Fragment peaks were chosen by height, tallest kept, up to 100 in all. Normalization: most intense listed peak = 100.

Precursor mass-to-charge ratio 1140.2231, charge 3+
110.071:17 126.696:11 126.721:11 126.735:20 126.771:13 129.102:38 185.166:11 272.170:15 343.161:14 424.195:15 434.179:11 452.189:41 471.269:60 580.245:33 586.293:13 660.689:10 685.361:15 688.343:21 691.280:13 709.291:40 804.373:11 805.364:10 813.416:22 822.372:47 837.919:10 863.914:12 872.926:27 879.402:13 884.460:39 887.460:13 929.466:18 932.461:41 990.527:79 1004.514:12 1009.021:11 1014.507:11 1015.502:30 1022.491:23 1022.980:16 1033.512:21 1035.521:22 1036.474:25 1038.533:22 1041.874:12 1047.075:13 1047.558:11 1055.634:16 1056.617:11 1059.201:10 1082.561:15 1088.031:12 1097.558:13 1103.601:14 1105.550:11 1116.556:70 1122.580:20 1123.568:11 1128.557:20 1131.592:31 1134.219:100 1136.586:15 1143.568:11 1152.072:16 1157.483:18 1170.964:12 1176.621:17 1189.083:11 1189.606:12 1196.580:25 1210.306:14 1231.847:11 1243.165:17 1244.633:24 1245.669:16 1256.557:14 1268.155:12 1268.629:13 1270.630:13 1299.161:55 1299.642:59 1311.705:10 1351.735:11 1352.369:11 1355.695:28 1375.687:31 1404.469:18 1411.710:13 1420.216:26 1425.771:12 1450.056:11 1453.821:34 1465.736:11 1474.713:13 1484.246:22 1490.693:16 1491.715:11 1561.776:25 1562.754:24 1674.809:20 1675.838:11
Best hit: ENAHQELGYDVFNKVIADMKTMAQVDQAPR - firm
Modifications: none
Chemical formula: C147H232N42O48S2
Monoisotopic mass: 3417.6446 Da
Precursor error: +0.9 ppm
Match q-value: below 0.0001
Species: Akkermansia muciniphila
Peaks accounted for: y2 at 272.170, y4 at 471.269, y5 at 586.293, y6 at 685.361, y7 at 813.416, y8 at 884.460, y9 at 1015.502, y10 at 1116.556, y11 at 1244.633, y12 at 1375.687, y12++ at 688.343, y13 at 1490.693, y14 at 1561.776, y15 at 1674.809, y15++ at 837.919, y16++ at 887.460, y20++ at 1131.592, y21++ at 1189.083, y22++ at 1270.630, y23++ at 1299.161, y24++ at 1355.695, y25++ at 1420.216, y26++ at 1484.246, y27+++ at 1035.521, y28+++ at 1059.201, b4 at 452.189, b5 at 580.245, b6 at 709.291, b7 at 822.372, b8 at 879.402, b10 at 1157.483, b11 at 1256.557, b15++ at 872.926, b16++ at 929.466, b18++ at 1022.491, b19++ at 1088.031, b20++ at 1152.072, b26++ at 1474.713, y20-H2O++ at 1122.580, y25-NH3++ at 1411.710, b4-H2O at 434.179, b6-H2O at 691.280, b7-H2O at 804.373, b7-NH3 at 805.364, b15-H2O++ at 863.914, b20-NH3++ at 1143.568, a4 at 424.195, parent-H2O+++ at 1134.219, QVD internal at 343.161, immonium H at 110.071

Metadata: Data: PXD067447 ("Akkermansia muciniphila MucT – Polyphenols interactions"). The analysed material came from Akkermansia muciniphila ATCC BAA-835. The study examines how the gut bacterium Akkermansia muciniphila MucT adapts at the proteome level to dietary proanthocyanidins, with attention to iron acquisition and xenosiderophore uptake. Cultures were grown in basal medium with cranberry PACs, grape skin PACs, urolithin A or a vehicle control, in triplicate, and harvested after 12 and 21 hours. Sample details: strain: MucT (ATCC BAA-835); material: cells; medium: basal medium; treatment: vehicle control; time: 12 h. Digestion enzyme: trypsin. Tandem mass spectra were obtained on Orbitrap Exploris 480 by means of HCD fragmentation.